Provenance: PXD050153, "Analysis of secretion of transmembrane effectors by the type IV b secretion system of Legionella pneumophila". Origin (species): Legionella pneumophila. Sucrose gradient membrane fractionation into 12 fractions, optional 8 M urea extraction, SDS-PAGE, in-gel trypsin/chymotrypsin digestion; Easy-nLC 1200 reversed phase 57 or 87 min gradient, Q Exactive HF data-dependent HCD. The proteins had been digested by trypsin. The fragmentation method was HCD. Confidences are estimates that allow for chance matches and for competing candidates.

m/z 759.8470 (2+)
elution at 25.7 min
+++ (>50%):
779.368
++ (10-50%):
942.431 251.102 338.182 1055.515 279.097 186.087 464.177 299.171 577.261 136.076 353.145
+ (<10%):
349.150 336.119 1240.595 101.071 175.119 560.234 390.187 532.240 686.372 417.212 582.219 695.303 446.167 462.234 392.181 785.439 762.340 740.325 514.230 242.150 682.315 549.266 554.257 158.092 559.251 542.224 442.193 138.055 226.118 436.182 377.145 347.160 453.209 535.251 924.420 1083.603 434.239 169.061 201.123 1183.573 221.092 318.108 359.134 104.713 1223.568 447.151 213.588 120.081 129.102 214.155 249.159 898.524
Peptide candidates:
- DYGQLYPQTDYR - very high
Modifications: none; Monoisotopic mass: 1517.6787 Da; Intensity explained: 87%; Cleavages seen: 10 of 11; Observed mass: 1517.679 Da; Specificity: one end was not made by the enzyme; Order not fixed by the main ion series: D1-Y2
Fragment ions: 101.071 is Imm-Q; 136.076 is Imm-Y; 158.092 is y1-NH3; 175.119 is y1; 186.087 is int. GQ; 214.155 is int. QL-CO; 221.092 is int. YG; 226.118 is int. PQ; 242.150 is int. QL; 251.102 is a2; 279.097 is b2; 299.171 is int. GQL; 318.108 is b3-H2O; 336.119 is b3; 338.182 is y2; 349.150 is int. YGQ; 390.187 is y6++; 436.182 is y3-NH3; 442.193 is int. PQTD; 446.167 is b4-H2O; 447.151 is b4-NH3; 453.209 is y3; 462.234 is int. YGQL; 464.177 is b4; 549.266 is a5; 554.257 is y4; 559.251 is b5-H2O; 560.234 is b5-NH3; 577.261 is b5; 682.315 is y5; 740.325 is b6; 762.340 is y6-NH3; 779.368 is y6; 924.420 is y7-H2O; 942.431 is y7; 1055.515 is y8; 1183.573 is y9; 1223.568 is y10-NH3; 1240.595 is y10